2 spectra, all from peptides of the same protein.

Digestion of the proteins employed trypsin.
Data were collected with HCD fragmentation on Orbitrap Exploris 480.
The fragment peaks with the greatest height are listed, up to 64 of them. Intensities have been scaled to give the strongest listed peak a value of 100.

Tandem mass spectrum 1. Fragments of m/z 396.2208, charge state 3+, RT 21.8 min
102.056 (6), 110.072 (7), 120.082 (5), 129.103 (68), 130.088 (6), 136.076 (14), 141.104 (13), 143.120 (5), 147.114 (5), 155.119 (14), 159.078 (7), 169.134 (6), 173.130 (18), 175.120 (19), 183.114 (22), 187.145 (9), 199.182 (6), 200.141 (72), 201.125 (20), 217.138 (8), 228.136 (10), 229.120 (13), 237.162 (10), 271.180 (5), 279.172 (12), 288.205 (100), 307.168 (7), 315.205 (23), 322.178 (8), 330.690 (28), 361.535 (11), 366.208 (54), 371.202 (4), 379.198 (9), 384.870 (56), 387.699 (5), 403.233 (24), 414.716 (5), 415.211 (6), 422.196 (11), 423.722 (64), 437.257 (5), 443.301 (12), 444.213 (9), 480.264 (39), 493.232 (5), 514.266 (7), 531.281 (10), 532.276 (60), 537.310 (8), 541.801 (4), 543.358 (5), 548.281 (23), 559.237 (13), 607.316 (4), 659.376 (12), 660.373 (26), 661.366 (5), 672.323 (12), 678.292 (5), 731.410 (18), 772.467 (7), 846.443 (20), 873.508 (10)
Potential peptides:
#1 NLLDAKEDLR	very high, 99%
Annotation:
* 102.056 = imm. E
* 175.120 = y1
* 200.141 = a2
* 201.125 = int(LD-CO)
* 228.136 = b2
* 229.120 = int(LD)
* 271.180 = y2-NH3
* 288.205 = y2
* 322.178 = y5-NH3 2+
* 330.690 = y5 2+
* 366.208 = y6 2+
* 403.233 = y3
* 414.716 = y7-H2O 2+
* 415.211 = y7-NH3 2+
* 423.722 = y7 2+
* 444.213 = int(DAKE)
* 480.264 = y8 2+
* 514.266 = y4-H2O
* 532.276 = y4
* 660.373 = y5
* 731.410 = y6
* 846.443 = y7

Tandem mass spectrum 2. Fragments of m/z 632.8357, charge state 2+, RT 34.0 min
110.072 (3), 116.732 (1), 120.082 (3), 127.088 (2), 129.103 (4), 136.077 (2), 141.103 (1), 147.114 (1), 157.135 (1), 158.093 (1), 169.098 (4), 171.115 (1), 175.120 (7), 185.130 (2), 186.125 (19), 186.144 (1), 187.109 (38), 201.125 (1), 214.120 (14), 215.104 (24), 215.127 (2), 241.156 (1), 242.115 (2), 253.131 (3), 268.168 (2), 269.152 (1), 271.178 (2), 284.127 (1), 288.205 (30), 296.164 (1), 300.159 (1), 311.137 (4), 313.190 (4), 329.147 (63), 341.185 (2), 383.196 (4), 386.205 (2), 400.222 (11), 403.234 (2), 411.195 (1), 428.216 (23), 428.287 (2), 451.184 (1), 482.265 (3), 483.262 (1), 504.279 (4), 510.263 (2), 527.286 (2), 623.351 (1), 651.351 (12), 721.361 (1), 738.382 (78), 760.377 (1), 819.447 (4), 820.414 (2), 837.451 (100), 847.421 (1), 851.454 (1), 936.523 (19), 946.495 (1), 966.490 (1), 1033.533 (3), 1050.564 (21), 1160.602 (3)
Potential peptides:
#1 DVNVVSFTDLR	very high, 99%
Annotation:
* 120.082 = imm. F
* 158.093 = y1-NH3
* 175.120 = y1
* 186.125 = int(VN-CO)
* 187.109 = a2
* 214.120 = int(VN)
* 215.104 = b2
* 271.178 = y2-NH3
* 288.205 = y2
* 311.137 = b3-H2O
* 313.190 = int(VNV)
* 329.147 = b3
* 386.205 = y3-NH3
* 400.222 = a4
* 403.234 = y3
* 428.216 = b4
* 451.184 = int(SFTD)
* 504.279 = y4
* 510.263 = b5-NH3
* 527.286 = b5
* 651.351 = y5
* 721.361 = y6-NH3
* 738.382 = y6
* 819.447 = y7-H2O
* 837.451 = y7
* 936.523 = y8
* 1033.533 = y9-NH3
* 1050.564 = y9

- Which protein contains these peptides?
  Proline--tRNA ligase (proS, A0A4P6HQB2, Solidesulfovibrio carbinolicus).

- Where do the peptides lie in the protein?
  NLLDAKEDLR (307-316), DVNVVSFTDLR (374-384).

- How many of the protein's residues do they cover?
  A total of 21 of 575 residues (4%).